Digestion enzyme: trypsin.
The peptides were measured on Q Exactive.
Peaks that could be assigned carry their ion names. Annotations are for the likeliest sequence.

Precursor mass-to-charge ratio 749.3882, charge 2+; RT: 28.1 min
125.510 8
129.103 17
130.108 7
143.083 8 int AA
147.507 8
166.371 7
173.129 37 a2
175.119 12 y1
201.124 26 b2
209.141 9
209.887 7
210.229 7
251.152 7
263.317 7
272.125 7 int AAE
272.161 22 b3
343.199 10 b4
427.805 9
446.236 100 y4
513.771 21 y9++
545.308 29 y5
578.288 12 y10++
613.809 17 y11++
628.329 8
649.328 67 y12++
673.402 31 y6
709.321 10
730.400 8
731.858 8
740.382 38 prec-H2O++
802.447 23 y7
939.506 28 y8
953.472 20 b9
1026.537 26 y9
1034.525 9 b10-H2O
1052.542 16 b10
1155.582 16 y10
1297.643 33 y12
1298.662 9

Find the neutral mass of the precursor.
Result 1496.762 Da; calc: (m/z − 1.00728) × 2.

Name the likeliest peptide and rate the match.
TVAAESHEKVPSSR
Confidence: 0.99
Other candidates: none close

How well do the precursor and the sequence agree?
Referenced to the computed m/z of 749.3864, the error is +2.4 ppm.

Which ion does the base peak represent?
At m/z 446.236: y4, corresponding to the last 4 residues (PSSR), charge 1+.